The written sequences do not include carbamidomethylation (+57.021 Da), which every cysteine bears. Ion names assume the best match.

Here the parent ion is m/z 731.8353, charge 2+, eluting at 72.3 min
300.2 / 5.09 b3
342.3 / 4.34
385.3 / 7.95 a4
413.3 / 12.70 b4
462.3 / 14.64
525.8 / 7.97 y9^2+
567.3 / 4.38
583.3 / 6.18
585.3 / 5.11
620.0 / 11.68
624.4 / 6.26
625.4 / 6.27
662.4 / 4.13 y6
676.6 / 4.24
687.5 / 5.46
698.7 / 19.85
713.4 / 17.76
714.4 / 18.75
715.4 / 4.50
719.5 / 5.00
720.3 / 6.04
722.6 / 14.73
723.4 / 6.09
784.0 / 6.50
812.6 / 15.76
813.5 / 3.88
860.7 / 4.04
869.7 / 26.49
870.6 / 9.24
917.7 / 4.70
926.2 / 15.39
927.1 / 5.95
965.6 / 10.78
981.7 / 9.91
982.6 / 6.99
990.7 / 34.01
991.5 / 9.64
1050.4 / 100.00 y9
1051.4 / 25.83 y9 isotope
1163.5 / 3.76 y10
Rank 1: ANNLPCMTADDLK (90%)
Theoretical neutral mass: 1461.6592 Da
Intensity explained: 34%
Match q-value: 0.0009
Stretches of unproven order: A1-N3, P5-M7, T8-K13

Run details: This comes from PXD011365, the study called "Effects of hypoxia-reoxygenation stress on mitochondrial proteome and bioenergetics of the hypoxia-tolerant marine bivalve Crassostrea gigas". The sample comes from Magallana gigas. The sample: material: gill mitochondria; extract: phosphoprotein-enriched mitochondrial proteins. Digestion of the proteins employed trypsin. Ions fragmented via CID. Fragment tolerance: 0.5 m/z.